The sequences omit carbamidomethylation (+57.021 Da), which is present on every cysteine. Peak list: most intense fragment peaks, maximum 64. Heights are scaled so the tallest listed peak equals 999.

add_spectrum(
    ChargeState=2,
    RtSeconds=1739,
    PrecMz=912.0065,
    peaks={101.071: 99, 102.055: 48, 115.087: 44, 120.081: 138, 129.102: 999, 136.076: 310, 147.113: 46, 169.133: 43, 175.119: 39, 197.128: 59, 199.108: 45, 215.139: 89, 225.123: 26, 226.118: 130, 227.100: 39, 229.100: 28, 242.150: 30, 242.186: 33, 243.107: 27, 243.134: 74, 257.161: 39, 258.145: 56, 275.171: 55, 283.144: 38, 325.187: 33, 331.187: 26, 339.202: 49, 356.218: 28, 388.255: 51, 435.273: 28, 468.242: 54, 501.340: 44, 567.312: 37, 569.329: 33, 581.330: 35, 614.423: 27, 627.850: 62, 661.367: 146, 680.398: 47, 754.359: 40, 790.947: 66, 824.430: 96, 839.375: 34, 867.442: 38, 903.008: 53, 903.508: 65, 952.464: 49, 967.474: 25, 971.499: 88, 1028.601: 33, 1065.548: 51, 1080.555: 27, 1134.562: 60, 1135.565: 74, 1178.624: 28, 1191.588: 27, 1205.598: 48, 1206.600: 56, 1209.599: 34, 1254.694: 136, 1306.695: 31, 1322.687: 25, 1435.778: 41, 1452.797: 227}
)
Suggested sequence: ELKPTPEGDLEILLQK (confidence 0.99)
Mods: none; Chemical formula: C82H139N19O27; Theoretical neutral mass: 1822.0088 Da; Error: -5.7 ppm; Intensity explained: 54%; Bond coverage: 11 of 15; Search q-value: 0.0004; Protein: Beta-lactoglobulin (LGB, P02754); Neutral mass: 1821.998 Da; Peptide ends: one end was not made by the enzyme
Explained peaks: imm. Q at 101.071, a1 at 102.055, y1-H2O at 129.102, y1 at 147.113, a2 at 215.139, b2-H2O at 225.123, b2 at 243.134, y2-H2O at 257.161, y2-NH3 at 258.145, y2 at 275.171, int. LEI at 356.218, y3 at 388.255, y4 at 501.340, b5 at 569.329, y5 at 614.423, y11++ at 627.850, y14++ at 790.947, precursor-H2O++ at 903.008, precursor-H2O++ isotope at 903.508, b9 at 967.474, y9 at 1028.601, b10 at 1080.555, b11-H2O at 1191.588, b11 at 1209.599, y11 at 1254.694, b12 at 1322.687, b13 at 1435.778, y13 at 1452.797

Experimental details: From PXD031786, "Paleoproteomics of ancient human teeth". The sample is from Homo sapiens. Metaproteomes of ancient human teeth from historic sites were characterised by shotgun proteomics to identify human and microbial proteins and their origins. Several teeth were each analysed as multiple sub-samples, using an iterative database search strategy. Experimental condition: material: ancient tooth. The proteins had been digested by trypsin. The mass spectrometer was Orbitrap Exploris 480.